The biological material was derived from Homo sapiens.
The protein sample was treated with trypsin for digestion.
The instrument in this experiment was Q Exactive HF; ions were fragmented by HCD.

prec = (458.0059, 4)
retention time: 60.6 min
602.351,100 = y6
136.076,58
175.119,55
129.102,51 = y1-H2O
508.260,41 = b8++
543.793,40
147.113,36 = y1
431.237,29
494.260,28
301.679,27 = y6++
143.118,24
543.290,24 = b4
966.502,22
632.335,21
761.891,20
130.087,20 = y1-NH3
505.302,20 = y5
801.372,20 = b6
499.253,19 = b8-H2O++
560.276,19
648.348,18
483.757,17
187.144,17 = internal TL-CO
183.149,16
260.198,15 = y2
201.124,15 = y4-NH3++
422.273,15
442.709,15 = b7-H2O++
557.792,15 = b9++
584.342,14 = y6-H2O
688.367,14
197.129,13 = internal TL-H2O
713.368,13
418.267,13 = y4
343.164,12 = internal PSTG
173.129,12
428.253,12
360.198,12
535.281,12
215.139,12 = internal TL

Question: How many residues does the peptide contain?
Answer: Residue count: 16.

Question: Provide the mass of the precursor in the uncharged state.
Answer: The neutral mass is 1827.994 Da, from (m/z − 1.00728) × 4.

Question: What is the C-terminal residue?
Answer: Lysine, written K.

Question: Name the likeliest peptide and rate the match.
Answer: REEKEETLVIPSTGIK (very strong)

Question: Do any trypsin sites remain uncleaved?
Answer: Yes: after R1 and K4 (2 in all).

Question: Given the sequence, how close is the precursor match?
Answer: Theoretical m/z = 458.0058, thus error = +0.2 ppm.